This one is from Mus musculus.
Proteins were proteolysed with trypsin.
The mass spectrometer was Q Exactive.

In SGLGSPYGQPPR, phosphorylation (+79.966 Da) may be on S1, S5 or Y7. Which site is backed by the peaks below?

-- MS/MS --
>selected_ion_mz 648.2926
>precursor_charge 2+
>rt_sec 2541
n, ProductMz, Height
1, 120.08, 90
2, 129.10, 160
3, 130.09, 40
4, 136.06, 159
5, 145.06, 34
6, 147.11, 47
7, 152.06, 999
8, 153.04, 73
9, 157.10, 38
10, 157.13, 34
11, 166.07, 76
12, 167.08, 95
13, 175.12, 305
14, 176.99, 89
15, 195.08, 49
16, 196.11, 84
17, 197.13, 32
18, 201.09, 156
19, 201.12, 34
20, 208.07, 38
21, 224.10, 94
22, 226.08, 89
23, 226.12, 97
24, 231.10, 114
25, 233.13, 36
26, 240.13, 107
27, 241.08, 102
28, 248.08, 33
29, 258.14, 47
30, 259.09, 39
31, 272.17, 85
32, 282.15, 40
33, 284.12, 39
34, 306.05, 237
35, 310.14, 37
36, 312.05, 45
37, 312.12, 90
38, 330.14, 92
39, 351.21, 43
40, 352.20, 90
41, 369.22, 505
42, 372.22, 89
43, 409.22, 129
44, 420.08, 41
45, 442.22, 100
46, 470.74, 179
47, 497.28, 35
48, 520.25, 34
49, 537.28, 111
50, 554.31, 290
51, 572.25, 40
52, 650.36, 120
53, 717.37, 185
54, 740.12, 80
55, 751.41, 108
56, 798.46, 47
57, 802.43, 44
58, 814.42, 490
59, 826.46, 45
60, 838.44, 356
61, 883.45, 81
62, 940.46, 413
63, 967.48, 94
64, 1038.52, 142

It sits on S5: SGLGS[Phospho]PYGQPPR. With the modification on S5 there is a fit to y6 at 717.37 and y7 at 814.42; with it on Y7 there is not. There is a fit between b2 at 145.06 and b3 at 258.14 and S5, and none between b2 at 145.06 and b3 at 258.14 and S1.

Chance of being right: 0.99
Annotated peaks: y1 (175.12) | y2 (272.17) | y3 (369.22) | y4 (497.28) | y5 (554.31) | y6 (717.37) | y7 (814.42) | b2 (145.06) | b3 (258.14) | y3-H2O (351.21) | y3-NH3 (352.20) | y5-NH3 (537.28) | y8-H3PO4 (883.45) | y8-H3PO4 2+ (442.22) | y9-H3PO4 (940.46) | y9-H3PO4 2+ (470.74) | b3-H2O (240.13)
Probably co-isolated: EEAESTLQSFR (2+), giving b2 (259.09) | y3 (409.22) | y5 (650.36) | y6 (751.41) | y7 (838.44) | y8 (967.48) | y9 (1038.52)